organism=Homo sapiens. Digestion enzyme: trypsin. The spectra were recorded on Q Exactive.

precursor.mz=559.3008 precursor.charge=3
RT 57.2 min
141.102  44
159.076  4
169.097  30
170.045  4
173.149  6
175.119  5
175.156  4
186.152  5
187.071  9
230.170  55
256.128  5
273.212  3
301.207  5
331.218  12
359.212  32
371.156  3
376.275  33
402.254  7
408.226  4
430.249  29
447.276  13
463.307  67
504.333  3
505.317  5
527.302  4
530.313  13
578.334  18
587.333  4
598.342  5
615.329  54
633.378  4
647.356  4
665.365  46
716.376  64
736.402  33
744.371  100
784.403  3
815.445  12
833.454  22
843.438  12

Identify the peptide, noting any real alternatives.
{"[TMT6plex]-EAQGEVPASDSK[TMT6plex]": "99%"}

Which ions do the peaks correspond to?
internal-PA-CO 141.102
internal-AS 159.076
internal-PA 169.097
internal-GE 187.071
whole tag 230.170
internal-PAS 256.128
a1 331.218
b1 359.212
internal-PASD 371.156
y1 376.275
a2 402.254
y6-H2O++ 408.226
b2 430.249
y2 463.307
a3 530.313
y3 578.334
a4 587.333
b4 615.329
y4-H2O 647.356
y4 665.365
a5 716.376
y5 736.402
b5 744.371
y6-H2O 815.445
y6 833.454
b6 843.438

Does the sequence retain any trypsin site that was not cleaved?
Zero.

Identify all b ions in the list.
b1, b2, b4, b5 and b6.